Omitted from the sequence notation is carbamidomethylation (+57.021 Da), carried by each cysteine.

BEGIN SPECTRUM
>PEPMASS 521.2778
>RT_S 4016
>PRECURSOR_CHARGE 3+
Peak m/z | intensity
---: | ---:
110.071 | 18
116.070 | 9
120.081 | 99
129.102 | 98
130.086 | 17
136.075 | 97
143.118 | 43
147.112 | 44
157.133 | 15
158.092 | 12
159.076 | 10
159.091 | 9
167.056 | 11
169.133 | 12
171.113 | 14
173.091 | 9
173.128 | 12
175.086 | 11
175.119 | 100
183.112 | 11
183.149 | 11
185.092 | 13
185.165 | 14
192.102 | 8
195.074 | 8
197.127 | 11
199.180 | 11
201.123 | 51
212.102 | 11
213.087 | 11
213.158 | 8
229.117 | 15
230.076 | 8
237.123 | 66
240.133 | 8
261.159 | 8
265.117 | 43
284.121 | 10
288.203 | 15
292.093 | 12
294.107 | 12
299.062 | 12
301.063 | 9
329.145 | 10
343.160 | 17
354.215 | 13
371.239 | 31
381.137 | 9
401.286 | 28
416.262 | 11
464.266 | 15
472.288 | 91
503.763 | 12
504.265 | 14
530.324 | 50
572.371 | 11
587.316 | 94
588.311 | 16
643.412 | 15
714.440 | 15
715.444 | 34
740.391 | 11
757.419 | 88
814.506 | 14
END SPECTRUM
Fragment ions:
- 175.119: y1+
- 371.239: y3+
- 472.288: y4+
- 587.316: y5+
- 757.419: y7+
- 265.117: b2+
- 158.092: y1-NH3+
- 354.215: y3-NH3+
- 740.391: y7-NH3+
- 237.123: a2+
- 230.076: internal GGD
- 329.145: internal GGDV
- 343.160: internal IGGD
- 136.075: immonium Y
First choice: TYIGGDVVGIDTPVR
Certainty: 0.90
Modifications: none; Elemental formula: C69H112N18O23; Precursor mass error: -2.0 ppm; Explained intensity: 42%; Bonds covered: 6 of 14; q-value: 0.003; Source protein: Sulfate adenylyltransferase (PANT1444_LOCUS11596, A0A7S0HQS1); Order taken from the database: T1-Y2, I3-V8, G9-I10, P13-V14

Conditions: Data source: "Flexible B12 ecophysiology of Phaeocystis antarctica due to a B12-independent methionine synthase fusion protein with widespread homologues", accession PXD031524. Organism(s): Phaeocystis antarctica. The study examines how the Antarctic haptophyte Phaeocystis antarctica responds to a matrix of iron and vitamin B12 conditions, testing whether it requires B12. Cultures were analysed by label-free shotgun proteomics with proteogenomics, which detected a B12-independent methionine synthase fusion protein (MetE-fusion). Digestion of the proteins employed trypsin. Instrument for these spectra: Q Exactive.